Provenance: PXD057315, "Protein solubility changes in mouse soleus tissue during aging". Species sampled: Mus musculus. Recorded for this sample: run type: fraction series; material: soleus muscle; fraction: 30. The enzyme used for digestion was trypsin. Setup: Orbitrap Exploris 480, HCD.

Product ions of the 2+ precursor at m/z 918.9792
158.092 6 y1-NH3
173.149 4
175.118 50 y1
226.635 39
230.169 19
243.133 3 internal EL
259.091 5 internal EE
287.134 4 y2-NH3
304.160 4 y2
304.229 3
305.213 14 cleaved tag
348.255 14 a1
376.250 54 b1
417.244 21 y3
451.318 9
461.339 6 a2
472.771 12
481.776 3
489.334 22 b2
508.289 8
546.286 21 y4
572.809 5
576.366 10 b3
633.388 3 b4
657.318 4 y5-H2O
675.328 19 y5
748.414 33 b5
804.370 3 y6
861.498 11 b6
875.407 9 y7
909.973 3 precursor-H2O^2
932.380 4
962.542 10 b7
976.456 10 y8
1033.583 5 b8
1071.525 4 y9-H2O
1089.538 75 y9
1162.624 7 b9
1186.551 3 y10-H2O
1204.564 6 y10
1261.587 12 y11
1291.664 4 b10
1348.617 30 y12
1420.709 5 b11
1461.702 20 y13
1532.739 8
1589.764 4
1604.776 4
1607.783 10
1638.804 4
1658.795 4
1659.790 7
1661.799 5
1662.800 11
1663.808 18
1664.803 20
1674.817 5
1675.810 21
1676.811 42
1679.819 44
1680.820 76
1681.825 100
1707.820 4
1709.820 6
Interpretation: [+304.2071]-AISGDLTAEEELER (confident, 99%)
Modifications: a TMTpro tag on the N-terminus
Elemental formula: C71[13C]7H130N18[15N]2O30
Calculated monoisotopic mass: 1835.9437 Da
Error: +0.1 ppm
Backbone bonds with an ion: 13 of 13
Observed mass: 1835.944 Da
Residues the ladder does not order: none